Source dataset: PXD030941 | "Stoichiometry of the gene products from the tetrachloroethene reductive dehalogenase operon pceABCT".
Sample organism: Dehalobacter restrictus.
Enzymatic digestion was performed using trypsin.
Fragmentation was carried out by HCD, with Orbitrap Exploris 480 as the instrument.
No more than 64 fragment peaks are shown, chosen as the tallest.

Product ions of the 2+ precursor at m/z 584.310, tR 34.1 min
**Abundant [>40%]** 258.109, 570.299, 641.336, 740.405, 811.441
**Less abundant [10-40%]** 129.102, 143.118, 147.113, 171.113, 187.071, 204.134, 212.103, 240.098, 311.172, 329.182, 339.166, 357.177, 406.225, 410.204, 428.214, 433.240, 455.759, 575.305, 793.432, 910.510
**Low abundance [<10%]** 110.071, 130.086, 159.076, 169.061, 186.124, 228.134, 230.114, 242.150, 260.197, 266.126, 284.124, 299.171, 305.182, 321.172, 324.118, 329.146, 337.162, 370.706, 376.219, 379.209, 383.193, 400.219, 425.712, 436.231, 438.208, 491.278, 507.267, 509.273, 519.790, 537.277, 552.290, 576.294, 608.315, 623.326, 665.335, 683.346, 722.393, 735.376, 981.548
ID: EGAVAVAHGATGK
How sure: 99%
Next best: none found
Formula: C49H82N16O17
Monoisotopic mass: 1166.6044 Da
Matched intensity: 87%
Backbone bonds with an ion: 12 of 12
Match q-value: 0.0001
Source protein: Argininosuccinate synthase (argG, A0A857DFM7)
Residues: 107-119
Species: Dehalobacter restrictus
Measured neutral mass: 1166.605 Da
Order taken from the database: none
Peak identities: 110.071 imm(H), 129.102 y1-H2O, 130.086 y1-NH3, 143.118 internal AV-CO, 147.113 y1, 159.076 a2, 169.061 b2-H2O, 171.113 internal AV, 186.124 y2-H2O, 187.071 b2, 204.134 y2, 228.134 internal GAV, 230.114 a3, 240.098 b3-H2O, 242.150 internal AVA, 258.109 b3, 266.126 internal AHG, 299.171 internal GAVA, 305.182 y3, 321.172 y7 2+, 329.182 a4, 337.162 internal AHGA, 339.166 b4-H2O, 357.177 b4, 370.706 y8 2+, 376.219 y4, 379.209 internal AVAH, 400.219 a5, 406.225 y9 2+, 410.204 b5-H2O, 428.214 b5, 433.240 y5, 455.759 y10 2+, 491.278 y11 2+, 509.273 b6-H2O, 519.790 y12 2+, 552.290 y6-H2O, 570.299 y6, 575.305 prec-H2O 2+, 623.326 y7-H2O, 641.336 y7, 722.393 y8-H2O, 735.376 b8, 740.405 y8, 793.432 y9-H2O, 811.441 y9, 910.510 y10, 981.548 y11